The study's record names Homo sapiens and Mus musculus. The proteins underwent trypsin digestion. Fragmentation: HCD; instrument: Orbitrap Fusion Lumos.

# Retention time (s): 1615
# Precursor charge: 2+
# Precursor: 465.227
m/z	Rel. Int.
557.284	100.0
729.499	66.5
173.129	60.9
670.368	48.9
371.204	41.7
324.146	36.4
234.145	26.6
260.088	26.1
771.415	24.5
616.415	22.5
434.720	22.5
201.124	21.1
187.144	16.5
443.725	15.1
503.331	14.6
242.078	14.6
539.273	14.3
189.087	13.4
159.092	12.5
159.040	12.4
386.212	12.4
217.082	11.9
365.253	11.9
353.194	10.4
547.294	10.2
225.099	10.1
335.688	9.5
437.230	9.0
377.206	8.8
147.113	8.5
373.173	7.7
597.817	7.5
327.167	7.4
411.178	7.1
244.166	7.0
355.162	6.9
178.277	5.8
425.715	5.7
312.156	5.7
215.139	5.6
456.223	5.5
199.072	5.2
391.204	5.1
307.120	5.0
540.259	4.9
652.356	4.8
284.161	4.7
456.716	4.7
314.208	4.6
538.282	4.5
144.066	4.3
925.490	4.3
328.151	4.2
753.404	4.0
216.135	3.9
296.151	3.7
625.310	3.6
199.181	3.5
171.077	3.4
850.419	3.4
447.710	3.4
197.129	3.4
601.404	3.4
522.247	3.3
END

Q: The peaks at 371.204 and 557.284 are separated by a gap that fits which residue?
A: The residue mass of tryptophan (W) is 186.079, which matches the gap of 186.080.

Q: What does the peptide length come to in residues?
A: Peptide length = 7 residues.

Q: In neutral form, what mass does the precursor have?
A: 928.439 Da, where the mass equals 2 times (m/z − 1.00728).

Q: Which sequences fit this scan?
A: [+43.0058]-DTLWHSK
Match confidence: probable

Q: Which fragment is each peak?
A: {"y1": 147.113, "b1": 159.040, "Imm-W": 159.092, "internal-TL-CO": 187.144, "internal-TL-H2O": 197.129, "internal-TL": 215.139, "y2-H2O": 216.135, "internal-HS": 225.099, "y2": 234.145, "b2-H2O": 242.078, "b2": 260.088, "internal-WH-CO": 296.151, "internal-WH": 324.146, "y5²⁺": 335.688, "y3-H2O": 353.194, "b3-H2O": 355.162, "y3": 371.204, "b3": 373.173, "y6-H2O²⁺": 377.206, "y6²⁺": 386.212, "internal-WHS": 411.178, "internal-LWH": 437.230, "p-H2O²⁺": 456.223, "p-NH3²⁺": 456.716, "internal-TLWH": 538.282, "y4-H2O": 539.273, "y4-NH3": 540.259, "y4": 557.284, "y5-H2O": 652.356, "y5": 670.368, "y6-H2O": 753.404, "y6": 771.415}

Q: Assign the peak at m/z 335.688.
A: You are looking at y5²⁺ at m/z 335.688, which corresponds to the last 5 residues (LWHSK), charge 2+.